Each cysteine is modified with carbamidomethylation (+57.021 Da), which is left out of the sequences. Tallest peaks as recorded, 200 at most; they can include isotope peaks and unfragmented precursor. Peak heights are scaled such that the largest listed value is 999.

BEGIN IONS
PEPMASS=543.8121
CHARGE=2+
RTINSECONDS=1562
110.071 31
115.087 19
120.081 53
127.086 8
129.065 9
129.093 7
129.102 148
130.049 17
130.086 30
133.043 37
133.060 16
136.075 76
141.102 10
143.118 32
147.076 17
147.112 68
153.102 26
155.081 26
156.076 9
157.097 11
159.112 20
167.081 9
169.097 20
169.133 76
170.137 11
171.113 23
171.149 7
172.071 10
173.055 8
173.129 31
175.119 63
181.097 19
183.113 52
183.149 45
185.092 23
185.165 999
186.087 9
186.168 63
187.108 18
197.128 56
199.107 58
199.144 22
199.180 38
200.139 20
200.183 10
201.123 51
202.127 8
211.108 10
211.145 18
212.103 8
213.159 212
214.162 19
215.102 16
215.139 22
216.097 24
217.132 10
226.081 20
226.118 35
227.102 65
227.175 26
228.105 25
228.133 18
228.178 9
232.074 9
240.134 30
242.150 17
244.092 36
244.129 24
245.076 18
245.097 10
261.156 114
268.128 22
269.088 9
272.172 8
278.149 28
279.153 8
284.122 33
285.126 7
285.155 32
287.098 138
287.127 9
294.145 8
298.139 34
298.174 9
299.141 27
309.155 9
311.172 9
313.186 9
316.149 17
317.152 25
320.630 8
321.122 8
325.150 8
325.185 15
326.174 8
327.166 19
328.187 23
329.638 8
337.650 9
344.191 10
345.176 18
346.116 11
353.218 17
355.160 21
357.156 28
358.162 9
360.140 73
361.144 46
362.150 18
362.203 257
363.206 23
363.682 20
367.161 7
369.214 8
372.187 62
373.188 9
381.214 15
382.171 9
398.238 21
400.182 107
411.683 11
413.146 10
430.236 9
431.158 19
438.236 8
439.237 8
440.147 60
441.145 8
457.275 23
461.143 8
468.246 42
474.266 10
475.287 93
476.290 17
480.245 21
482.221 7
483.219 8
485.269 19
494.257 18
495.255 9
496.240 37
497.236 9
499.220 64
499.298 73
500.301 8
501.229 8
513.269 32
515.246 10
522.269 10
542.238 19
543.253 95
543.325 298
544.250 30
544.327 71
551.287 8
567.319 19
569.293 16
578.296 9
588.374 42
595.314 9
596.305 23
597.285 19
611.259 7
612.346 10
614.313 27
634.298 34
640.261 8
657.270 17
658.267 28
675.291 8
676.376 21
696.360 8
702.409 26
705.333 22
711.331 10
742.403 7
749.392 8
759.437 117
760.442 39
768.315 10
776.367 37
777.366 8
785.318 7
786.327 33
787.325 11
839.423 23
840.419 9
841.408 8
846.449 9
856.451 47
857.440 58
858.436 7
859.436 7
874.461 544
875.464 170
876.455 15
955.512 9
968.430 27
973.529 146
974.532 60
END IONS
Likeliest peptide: IVDGNLLTNK
Estimated confidence: confident
Next best: -
PTMs: none
Chemical formula: C47H83N13O16
Error: +1.4 ppm
Source protein: Leucine-rich repeat transmembrane protein FLRT2 (FLRT2, O43155)
Protein positions: 210-219
Species: Homo sapiens
Residues whose order the peaks leave open: none
Explained peaks: 129.102 y(1)-H2O, 130.086 y(1)-NH3, 147.112 y(1), 172.071 internal GN, 173.055 internal DG, 185.165 a(2), 186.168 a(2) M+1, 187.108 internal VD-CO, 197.128 internal LT-H2O, 199.180 internal LL-CO, 200.139 internal NL-CO, 200.183 internal LL-CO M+1, 213.159 b(2), 214.162 b(2) M+1, 215.102 internal VD, 215.139 internal LT, 216.097 internal TN, 227.175 internal LL, 228.133 internal NL, 228.178 internal LL M+1, 244.129 y(2)-NH3, 261.156 y(2), 285.155 internal GNL, 287.098 internal DGN, 328.187 b(3), 344.191 y(3)-H2O, 345.176 y(3)-NH3, 362.203 y(3), 363.206 y(3) M+1, 398.238 internal GNLL, 400.182 internal DGNL, 457.275 y(4)-H2O, 475.287 y(4), 476.290 y(4) M+1, 482.221 b(5)-NH3, 588.374 y(5), 702.409 y(6), 742.403 y(7)-NH3, 759.437 y(7), 760.442 y(7) M+1, 856.451 y(8)-H2O, 857.440 y(8)-NH3, 858.436 y(8)-NH3 M+1, 859.436 y(8)-NH3 M+2, 874.461 y(8), 875.464 y(8) M+1, 955.512 y(9)-H2O, 973.529 y(9), 974.532 y(9) M+1

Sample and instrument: The sample was taken from Homo sapiens. Sample conditions: material: urine; clinical group: healthy; extract: protein fraction (ultrafiltration retentate, digested); fraction: fraction 3-5; method: LC-MS/MS, Q Exactive. The data were collected using HCD fragmentation.